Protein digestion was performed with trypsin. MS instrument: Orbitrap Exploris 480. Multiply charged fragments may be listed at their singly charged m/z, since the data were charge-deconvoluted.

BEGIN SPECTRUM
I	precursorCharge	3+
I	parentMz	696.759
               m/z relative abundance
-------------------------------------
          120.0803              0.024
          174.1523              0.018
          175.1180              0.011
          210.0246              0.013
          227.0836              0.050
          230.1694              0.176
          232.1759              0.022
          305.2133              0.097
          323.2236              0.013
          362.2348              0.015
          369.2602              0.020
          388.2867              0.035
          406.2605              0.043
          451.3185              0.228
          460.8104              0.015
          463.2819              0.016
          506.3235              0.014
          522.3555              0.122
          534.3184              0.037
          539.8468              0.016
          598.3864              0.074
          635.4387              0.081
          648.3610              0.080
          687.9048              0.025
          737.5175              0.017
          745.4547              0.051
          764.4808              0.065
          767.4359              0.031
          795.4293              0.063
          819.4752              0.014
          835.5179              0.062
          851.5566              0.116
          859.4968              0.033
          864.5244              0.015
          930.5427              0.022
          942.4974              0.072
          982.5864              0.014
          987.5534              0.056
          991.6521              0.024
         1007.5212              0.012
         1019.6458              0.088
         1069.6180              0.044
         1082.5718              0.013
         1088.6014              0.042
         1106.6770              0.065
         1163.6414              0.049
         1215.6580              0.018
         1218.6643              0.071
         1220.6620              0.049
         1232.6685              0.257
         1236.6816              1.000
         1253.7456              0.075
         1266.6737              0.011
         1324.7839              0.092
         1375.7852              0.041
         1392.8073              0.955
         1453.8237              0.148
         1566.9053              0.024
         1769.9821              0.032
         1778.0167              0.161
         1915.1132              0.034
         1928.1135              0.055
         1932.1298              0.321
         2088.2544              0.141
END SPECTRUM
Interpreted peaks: 451.32 -> y1, 522.36 -> y2, 635.44 -> y3, 764.48 -> y4, 835.52 -> y5, 982.59 -> y6, 1069.62 -> y7, 737.52 -> b1, 369.26 -> b1^2, 851.56 -> b2, 1019.65 -> b4, 1106.68 -> b5, 1253.75 -> b6, 1324.78 -> b7, 1453.82 -> b8, 1566.91 -> b9, 819.48 -> b10^2, 991.65 -> a4, 2088.25 -> precursor, 120.08 -> immonium F, 305.21 -> cleaved tag
Candidate sequences:
1. [TMTpro]-K[TMTpro]NPASFAELAK[TMTpro] 99%
Modifications: a TMTpro tag on the N-terminus, a TMTpro tag on K1 and a TMTpro tag on K11 | Calculated monoisotopic mass: 2087.2561 Da | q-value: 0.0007 | Order taken from the database: P3-A4